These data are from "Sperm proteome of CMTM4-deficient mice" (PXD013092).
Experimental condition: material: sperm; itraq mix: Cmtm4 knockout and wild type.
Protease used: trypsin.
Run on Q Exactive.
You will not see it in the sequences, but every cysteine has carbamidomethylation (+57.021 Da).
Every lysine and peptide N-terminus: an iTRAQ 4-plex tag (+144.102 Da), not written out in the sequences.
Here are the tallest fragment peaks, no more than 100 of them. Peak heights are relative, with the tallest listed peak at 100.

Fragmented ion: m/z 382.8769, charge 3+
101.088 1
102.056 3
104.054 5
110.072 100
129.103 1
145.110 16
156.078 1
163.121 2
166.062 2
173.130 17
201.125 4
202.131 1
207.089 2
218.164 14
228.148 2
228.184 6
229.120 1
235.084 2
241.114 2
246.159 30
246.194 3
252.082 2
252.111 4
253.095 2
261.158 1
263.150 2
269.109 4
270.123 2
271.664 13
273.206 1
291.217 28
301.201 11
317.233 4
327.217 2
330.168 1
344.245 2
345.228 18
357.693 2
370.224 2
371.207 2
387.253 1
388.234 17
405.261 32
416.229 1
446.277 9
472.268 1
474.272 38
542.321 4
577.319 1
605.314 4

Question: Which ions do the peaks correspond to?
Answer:
m/z 102.056: E immonium
m/z 104.054: M immonium
m/z 110.072: H immonium
m/z 145.110: intact tag
m/z 201.125: int. VE-CO
m/z 218.164: a1
m/z 229.120: int. VE
m/z 241.114: int. MH-CO
m/z 246.159: b1
m/z 252.111: int. HN
m/z 263.150: y3-NH3²⁺
m/z 269.109: int. MH
m/z 271.664: y3²⁺
m/z 273.206: y1-H2O
m/z 291.217: y1
m/z 317.233: a2
m/z 327.217: b2-H2O
m/z 345.228: b2
m/z 387.253: y2-H2O
m/z 388.234: y2-NH3
m/z 405.261: y2
m/z 446.277: a3
m/z 474.272: b3
m/z 542.321: y3
m/z 577.319: a4
m/z 605.314: b4

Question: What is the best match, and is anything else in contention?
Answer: TVEMHNK
Confidence: 99%

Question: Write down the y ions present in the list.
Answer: y1, y2 and y3.